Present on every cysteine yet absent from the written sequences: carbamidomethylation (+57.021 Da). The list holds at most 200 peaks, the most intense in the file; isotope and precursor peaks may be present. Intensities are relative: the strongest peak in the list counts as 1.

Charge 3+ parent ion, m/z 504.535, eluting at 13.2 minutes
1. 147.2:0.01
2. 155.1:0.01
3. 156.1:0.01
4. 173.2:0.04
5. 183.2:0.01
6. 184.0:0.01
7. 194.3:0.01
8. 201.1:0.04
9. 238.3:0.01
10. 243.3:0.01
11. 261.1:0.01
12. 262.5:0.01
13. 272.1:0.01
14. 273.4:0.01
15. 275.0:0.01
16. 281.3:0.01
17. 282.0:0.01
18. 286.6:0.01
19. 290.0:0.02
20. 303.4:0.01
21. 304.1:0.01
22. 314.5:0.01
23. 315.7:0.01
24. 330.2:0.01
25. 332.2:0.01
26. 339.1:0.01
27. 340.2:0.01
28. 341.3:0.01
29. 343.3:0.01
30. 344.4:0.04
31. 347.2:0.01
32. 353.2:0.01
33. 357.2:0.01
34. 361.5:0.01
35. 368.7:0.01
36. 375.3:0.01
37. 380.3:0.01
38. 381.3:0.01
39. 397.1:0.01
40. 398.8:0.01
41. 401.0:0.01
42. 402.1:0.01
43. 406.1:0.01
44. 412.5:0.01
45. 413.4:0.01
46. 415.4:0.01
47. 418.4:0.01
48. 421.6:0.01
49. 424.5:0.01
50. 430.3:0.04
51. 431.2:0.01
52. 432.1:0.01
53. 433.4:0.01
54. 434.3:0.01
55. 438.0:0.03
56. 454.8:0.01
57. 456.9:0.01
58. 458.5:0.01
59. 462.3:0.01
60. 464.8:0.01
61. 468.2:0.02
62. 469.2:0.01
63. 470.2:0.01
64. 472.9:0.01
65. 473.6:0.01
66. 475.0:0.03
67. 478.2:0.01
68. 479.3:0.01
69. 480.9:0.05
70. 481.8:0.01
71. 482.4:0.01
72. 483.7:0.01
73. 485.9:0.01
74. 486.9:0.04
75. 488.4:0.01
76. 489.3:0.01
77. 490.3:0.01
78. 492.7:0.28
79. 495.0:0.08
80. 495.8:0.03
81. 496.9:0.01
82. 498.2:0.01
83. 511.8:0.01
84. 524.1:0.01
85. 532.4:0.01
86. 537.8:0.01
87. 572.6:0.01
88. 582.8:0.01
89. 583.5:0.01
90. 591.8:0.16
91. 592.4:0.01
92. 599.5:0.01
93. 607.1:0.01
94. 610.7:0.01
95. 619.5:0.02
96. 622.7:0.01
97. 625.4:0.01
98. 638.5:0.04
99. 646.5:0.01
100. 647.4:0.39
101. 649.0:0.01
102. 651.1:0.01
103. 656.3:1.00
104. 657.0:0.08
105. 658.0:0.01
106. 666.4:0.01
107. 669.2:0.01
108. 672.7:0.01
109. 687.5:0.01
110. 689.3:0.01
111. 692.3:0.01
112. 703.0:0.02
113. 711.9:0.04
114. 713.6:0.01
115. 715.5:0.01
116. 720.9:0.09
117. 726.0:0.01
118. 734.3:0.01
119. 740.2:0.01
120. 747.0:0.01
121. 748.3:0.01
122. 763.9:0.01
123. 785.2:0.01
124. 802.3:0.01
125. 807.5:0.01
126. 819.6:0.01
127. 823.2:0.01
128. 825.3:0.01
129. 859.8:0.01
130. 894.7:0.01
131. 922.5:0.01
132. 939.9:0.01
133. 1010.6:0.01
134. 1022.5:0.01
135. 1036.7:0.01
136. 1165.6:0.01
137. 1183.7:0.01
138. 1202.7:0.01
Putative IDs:
1. AEECYGDDCHKK	99%
Modified residues: only the fixed ones
Formula: C60H90N18O24S2
Calculated mass: 1510.5817 Da
Intensity explained: 62%
Bond coverage: 5 of 11
Observed mass: 1510.583 Da
Residues the ladder does not order: C4-Y5, G6-D7, D8-K12
Matched peaks:
- a2, 173.2
- b2, 201.1
- y5(2+), 344.4
- y7(2+), 430.3
- y10(3+), 438.0
- y11(3+), 480.9
- y9(2+), 591.8
- y10-H2O(2+), 647.4
- y10(2+), 656.3
- y11-H2O(2+), 711.9
- y11(2+), 720.9

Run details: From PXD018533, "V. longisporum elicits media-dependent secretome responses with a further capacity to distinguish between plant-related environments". Species of origin: Verticillium longisporum. Recorded for this sample: strain: Vl43; material: culture supernatant (exoproteome); medium: simulated xylem medium; time: 4 days in test medium after 4 days pre-culture. Protein digestion was performed with trypsin. Instrument: LTQ Orbitrap Velos, CID. Fragment masses are of low resolution, good to about 0.5 m/z.